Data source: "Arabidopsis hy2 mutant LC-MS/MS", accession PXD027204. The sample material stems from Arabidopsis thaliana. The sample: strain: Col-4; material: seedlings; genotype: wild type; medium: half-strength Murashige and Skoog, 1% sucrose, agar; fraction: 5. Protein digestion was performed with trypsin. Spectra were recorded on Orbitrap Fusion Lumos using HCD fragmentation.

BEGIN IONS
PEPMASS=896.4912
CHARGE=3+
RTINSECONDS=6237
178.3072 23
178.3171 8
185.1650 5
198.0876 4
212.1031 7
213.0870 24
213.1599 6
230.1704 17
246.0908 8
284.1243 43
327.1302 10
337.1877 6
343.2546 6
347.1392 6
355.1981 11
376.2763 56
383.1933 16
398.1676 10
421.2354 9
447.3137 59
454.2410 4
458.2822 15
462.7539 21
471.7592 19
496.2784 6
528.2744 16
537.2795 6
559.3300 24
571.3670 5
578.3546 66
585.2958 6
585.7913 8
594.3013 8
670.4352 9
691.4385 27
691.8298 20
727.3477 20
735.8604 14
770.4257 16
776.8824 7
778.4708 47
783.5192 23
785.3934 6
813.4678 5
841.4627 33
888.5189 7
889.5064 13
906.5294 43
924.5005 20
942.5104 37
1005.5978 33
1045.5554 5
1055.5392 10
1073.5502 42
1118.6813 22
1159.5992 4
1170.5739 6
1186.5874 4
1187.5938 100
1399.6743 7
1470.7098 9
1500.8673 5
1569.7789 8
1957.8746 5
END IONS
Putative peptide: [+229.1629]-LDTPNATMNPDAVLVQSLMAK[+229.1629] [0.99]
Mods: a TMT 6/10/11-plex tag on the N-terminus and a TMT 6/10/11-plex tag on K21; Elemental formula: C111[13C]8H201N27[15N]2O36S2; Error: +2.9 ppm; Explained intensity: 77%; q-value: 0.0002; Observed mass: 2686.452 Da
Peak assignments:
376.2763  y1 +K[+229.1629]
447.3137  y2 +A
578.3546  y3 +M
691.4385  y4 +L
778.4708  y5 +S
906.5294  y6 +Q
1005.5978  y7 +V
1118.6813  y8 +L
1500.8673  y12
343.2546  b1 +[+229.1629]-L
458.2822  b2 +D
559.3300  b3 +T
770.4257  b5 +PN
841.4627  b6 +A
942.5104  b7 +T
1073.5502  b8 +M
1187.5938  b9 +N
1399.6743  b11 +PD
1470.7098  b12 +A
1569.7789  b13 +V
888.5189  y6-H2O
889.5064  y6-NH3
924.5005  b7-H2O
1055.5392  b8-H2O
1170.5739  b9-NH3
813.4678  a6
1045.5554  a8
1159.5992  a9
185.1650  VL-CO internal
212.1031  PN internal
213.0870  PD internal
213.1599  VL internal
246.0908  MN internal
284.1243  PDA internal
327.1302  NPD internal
347.1392  TMN internal
383.1933  PDAV internal
398.1676  NPDA internal
496.2784  PDAVL internal
230.1704  intact tag